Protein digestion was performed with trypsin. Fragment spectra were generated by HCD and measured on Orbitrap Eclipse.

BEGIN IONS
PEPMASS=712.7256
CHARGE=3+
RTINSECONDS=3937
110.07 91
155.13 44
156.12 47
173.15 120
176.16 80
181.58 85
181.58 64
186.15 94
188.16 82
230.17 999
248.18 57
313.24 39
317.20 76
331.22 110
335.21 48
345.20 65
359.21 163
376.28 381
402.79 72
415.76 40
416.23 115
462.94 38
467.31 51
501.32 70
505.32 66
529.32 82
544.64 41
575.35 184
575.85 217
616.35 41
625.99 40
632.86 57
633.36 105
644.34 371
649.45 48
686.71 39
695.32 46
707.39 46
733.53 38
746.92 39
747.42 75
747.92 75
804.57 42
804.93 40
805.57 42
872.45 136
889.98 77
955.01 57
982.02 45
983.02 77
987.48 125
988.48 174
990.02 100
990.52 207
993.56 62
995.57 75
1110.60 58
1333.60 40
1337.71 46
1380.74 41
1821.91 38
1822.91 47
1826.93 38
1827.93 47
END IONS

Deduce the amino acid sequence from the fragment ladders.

From precursor m/z 712.7256 and charge 3+, the neutral mass comes to 2135.155 Da.

y ladder from the C-terminus, baseline water + proton = 19.018:
y1 376.28: +357.26 = K(+229.16)
y2 733.53: +357.25 = K(+229.16)
y3 804.57: +71.04 = A
From the final y ion to the full peptide (MH+): 1331.59 = an unread stretch

Start at 1.007 (a proton) and follow the b series from the N-terminus:
b1 359.21: +358.20 = E with the terminal +229.16
b2 416.23: +57.02 = G
b3 529.32: +113.09 = L/I
b4 644.34: +115.02 = D
b6 872.45: +228.11 = a gap (could be D + L/I, or E + V, or M + P, in either order)
b7 987.48: +115.03 = D

Joining the ladders at b 987.48 and y 804.57: 345.12 = an unread stretch

Putting the steps together: [TMT6plex]-EGLD[228.11]D[345.12]AK[TMT6plex]K[TMT6plex]. This is not a full sequence. Any L could be I.

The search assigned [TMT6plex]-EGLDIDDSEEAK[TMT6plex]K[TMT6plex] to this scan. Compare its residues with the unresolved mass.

The gap of 228.11 is ID, calculated 228.111.
The gap of 345.12 is SEE, calculated 345.117.
The peptide's calculated mass is 2135.157 Da.

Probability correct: 99%
Peak assignments: 230.17 (intact tag); 376.28 (y(1)); 644.34 (b(4)); 575.85 (y(6)^2+ M+1); 575.35 (y(6)^2+); 359.21 (b(1)); 872.45 (b(6)); 987.48 (b(7)); 416.23 (b(2)); 331.22 (a(1)); 529.32 (b(3)); 402.79 (y(3)^2+); 501.32 (a(3)); 632.86 (y(7)^2+); 467.31 (y(4)^2+); 805.57 (y(3) M+1); 804.57 (y(3)); 616.35 (a(4)); 746.92 (y(9)^2+); 733.53 (y(2))